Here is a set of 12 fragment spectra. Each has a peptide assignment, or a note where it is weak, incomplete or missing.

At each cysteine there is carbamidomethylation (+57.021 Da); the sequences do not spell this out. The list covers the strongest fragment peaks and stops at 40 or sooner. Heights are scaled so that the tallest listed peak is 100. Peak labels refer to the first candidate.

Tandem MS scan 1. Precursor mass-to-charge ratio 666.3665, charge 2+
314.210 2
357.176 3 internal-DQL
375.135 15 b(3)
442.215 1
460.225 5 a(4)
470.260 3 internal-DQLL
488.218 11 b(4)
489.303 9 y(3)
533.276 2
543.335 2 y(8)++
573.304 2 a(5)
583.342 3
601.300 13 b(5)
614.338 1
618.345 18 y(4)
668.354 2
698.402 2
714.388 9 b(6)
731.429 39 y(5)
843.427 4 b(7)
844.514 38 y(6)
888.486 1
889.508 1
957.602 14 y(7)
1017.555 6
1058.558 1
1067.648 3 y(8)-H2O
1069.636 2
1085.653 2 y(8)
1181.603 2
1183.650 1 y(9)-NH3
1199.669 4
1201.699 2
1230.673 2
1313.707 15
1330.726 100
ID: MDQLLLEK[hydroxyisobutyryl]QK (85%)
Calculated mass: 1330.7166 Da
Bonds covered: 6 of 9
Species: Mus musculus

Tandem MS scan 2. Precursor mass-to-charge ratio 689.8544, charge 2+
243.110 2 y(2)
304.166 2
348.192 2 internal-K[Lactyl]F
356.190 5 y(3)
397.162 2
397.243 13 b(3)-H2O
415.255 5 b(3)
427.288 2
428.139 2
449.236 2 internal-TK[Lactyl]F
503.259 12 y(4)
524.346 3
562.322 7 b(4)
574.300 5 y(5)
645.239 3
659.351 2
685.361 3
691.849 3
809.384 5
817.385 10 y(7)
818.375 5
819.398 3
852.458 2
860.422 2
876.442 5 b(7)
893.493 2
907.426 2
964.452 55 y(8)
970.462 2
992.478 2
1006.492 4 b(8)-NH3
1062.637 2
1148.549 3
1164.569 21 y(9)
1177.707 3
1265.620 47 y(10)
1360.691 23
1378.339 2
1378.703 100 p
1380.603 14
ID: ITK[Lactyl]FENAFLSH (90%)
Calculated mass: 1377.6929 Da
Bonds covered: 8 of 10
Species: Mus musculus

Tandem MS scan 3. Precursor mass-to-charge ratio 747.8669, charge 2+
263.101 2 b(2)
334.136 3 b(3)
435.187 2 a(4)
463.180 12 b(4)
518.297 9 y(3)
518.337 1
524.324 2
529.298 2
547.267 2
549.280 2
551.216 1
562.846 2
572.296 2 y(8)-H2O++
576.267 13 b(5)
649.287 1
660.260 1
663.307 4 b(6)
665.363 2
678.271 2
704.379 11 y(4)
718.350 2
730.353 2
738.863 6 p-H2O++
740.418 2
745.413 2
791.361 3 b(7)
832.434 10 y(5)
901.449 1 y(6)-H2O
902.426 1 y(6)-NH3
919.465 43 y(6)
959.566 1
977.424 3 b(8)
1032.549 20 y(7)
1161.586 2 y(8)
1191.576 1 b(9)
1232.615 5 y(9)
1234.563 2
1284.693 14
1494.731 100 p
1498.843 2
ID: FDAEISQWK[hydroxyisobutyryl]ER (90%)
Calculated mass: 1493.7151 Da
Bonds covered: 8 of 10
Species: Mus musculus

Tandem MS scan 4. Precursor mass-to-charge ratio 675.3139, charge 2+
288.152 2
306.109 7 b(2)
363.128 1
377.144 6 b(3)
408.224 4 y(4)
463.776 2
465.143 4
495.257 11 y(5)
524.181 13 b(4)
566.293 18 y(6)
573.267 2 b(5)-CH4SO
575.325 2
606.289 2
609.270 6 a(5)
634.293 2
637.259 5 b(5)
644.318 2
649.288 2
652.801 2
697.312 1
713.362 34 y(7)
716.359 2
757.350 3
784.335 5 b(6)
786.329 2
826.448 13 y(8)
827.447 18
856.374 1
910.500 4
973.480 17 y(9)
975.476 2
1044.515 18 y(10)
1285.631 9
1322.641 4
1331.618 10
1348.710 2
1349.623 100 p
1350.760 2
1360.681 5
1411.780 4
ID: SW[Dioxidation]AM[Oxidation]LFASGGFK (90%)
Calculated mass: 1348.6122 Da
Bonds covered: 7 of 11
Species: Mus musculus

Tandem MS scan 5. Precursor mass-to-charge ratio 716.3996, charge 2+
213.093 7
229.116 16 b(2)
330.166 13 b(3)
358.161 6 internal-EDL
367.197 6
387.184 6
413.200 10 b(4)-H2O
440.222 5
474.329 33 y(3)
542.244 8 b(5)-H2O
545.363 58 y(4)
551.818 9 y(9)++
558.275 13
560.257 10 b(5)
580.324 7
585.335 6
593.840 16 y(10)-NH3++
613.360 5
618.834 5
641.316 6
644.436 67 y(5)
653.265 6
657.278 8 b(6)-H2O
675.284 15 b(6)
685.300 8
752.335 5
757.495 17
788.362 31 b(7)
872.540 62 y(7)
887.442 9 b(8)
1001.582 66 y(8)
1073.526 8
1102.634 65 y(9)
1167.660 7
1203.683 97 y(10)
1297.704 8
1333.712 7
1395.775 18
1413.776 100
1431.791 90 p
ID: VETTEDLVAK[hydroxyisobutyryl]LK (90%)
Calculated mass: 1430.7868 Da
Bonds covered: 8 of 11
Species: Mus musculus

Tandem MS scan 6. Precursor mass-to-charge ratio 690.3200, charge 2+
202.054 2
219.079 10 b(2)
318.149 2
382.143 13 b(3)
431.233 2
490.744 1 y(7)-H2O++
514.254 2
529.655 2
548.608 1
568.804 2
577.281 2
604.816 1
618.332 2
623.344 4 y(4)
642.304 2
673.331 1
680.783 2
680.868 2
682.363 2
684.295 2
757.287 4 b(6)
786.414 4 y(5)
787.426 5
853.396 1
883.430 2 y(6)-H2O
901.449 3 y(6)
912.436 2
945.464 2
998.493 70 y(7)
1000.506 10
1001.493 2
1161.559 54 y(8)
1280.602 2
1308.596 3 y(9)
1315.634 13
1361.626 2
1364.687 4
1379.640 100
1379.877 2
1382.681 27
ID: AM[Oxidation]YPDYFSK[hydroxyisobutyryl]R (90%)
Calculated mass: 1378.6227 Da
Bonds covered: 6 of 9
Species: Mus musculus

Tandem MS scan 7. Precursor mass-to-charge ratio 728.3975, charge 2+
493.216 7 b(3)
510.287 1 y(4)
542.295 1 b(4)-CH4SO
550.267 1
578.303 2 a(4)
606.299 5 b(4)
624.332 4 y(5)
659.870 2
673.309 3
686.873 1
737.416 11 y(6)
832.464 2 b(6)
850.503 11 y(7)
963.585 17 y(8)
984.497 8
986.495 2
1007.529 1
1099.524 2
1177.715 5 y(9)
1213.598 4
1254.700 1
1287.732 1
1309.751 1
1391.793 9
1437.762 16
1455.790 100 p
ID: M[Oxidation]MK[hydroxyisobutyryl]LIINSLYK (50%); alternatively MM[Oxidation]K[hydroxyisobutyryl]LIINSLYK (40%)
Species: Mus musculus

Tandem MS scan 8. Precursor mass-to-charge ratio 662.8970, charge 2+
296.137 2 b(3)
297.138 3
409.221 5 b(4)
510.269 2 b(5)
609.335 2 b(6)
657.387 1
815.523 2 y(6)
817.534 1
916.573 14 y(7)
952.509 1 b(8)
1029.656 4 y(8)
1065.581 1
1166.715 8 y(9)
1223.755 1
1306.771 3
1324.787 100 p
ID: TGHITVEK[hydroxyisobutyryl]IIK (90%)
Calculated mass: 1323.7762 Da
Bonds covered: 6 of 10
Species: Mus musculus

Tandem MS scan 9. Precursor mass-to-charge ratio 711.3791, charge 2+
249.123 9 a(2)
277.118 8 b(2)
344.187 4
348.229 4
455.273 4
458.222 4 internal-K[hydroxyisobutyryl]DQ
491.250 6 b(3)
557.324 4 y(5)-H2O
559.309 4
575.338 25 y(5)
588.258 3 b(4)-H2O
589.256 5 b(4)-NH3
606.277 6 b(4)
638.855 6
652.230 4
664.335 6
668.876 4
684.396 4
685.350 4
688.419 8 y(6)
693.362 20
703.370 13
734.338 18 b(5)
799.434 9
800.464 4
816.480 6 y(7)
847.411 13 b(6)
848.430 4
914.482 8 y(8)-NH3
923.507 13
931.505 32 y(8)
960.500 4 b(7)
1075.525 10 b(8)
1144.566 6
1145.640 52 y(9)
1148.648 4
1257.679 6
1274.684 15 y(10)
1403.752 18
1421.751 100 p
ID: FEK[hydroxyisobutyryl]DQIIDSLK (90%)
Calculated mass: 1420.7450 Da
Bonds covered: 8 of 10
Species: Mus musculus

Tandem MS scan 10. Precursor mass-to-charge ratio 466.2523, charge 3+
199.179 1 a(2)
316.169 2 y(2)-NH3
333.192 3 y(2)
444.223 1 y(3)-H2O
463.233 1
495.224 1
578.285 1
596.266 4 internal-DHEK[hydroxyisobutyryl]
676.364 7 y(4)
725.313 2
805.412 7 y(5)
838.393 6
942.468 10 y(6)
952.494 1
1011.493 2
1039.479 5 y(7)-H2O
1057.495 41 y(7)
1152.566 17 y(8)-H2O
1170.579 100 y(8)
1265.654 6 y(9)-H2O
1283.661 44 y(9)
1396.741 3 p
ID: IILDHEK[hydroxyisobutyryl]EWK (90%)
Calculated mass: 1395.7398 Da
Bonds covered: 7 of 9
Species: Mus musculus

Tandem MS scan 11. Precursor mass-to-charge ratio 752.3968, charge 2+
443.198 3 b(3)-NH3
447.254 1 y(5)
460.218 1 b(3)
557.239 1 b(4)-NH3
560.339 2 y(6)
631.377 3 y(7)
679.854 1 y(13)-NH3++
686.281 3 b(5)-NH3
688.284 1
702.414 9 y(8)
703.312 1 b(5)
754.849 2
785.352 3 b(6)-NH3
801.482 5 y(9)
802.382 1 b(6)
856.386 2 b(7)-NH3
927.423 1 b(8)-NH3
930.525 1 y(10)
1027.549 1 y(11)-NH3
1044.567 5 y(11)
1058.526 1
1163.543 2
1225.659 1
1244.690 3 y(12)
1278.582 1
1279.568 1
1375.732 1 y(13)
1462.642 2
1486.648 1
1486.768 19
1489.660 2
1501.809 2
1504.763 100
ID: QMK[Lactyl]NEVAALTAAGK (90%)
Calculated mass: 1502.7763 Da
Bonds covered: 9 of 13
Species: Mus musculus

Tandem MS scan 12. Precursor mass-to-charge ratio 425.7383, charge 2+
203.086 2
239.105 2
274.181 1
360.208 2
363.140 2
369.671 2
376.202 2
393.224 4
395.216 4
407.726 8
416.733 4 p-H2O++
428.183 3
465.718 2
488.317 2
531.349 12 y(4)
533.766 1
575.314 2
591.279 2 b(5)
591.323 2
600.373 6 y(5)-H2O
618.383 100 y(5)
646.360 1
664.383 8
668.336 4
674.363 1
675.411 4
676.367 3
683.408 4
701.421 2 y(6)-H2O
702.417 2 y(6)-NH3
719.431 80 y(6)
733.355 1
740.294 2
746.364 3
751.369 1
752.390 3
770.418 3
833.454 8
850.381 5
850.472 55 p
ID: MTSGK[hydroxyisobutyryl]IK (75%); alternatively MTSGKIK[hydroxyisobutyryl] (15%)
Species: Mus musculus

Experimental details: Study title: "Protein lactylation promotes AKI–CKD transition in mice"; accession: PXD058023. The sample derives from Mus musculus. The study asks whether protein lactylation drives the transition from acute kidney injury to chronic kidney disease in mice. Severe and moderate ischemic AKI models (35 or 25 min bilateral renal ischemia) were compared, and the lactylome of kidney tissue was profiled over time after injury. Protease used: trypsin. Acquisition instrument: timsTOF Pro. The peak lists were processed by MaxQuant, which moves fragments of known charge to their 1+ m/z.